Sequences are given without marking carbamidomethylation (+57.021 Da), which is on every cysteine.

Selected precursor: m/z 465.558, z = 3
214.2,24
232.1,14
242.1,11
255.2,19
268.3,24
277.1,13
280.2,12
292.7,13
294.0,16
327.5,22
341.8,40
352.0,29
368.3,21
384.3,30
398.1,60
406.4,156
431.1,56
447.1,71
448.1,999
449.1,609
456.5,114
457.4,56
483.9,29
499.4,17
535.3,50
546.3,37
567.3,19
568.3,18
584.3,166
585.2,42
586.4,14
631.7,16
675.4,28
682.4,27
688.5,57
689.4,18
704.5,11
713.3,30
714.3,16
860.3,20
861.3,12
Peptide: GHVLQFEWHQN
ID confidence: confident
PTMs: none
Elemental formula: C64H87N19O17
Monoisotopic mass: 1393.6527 Da
Cleavages seen: 3 of 10
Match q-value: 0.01
Organism: Saccharomyces cerevisiae
Termini: one end was not made by the enzyme
Annotation: {"b5 2+": 268.3, "b6 2+": 341.8, "b7 2+": 406.4, "b5": 535.3, "y4": 584.3, "y4 M+1": 585.2, "b6": 682.4, "y5": 713.3, "y5 M+1": 714.3, "y6": 860.3, "y6 M+1": 861.3}

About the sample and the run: The sample material stems from Saccharomyces cerevisiae. Sample conditions: material: Snf2-GFP affinity purification; extract: GFP nanobody pull-down, in-gel trypsin digest. Digested with trypsin. Mass spectrometer used: Orbitrap Fusion. MS2 resolution: low (0.5 m/z tolerance).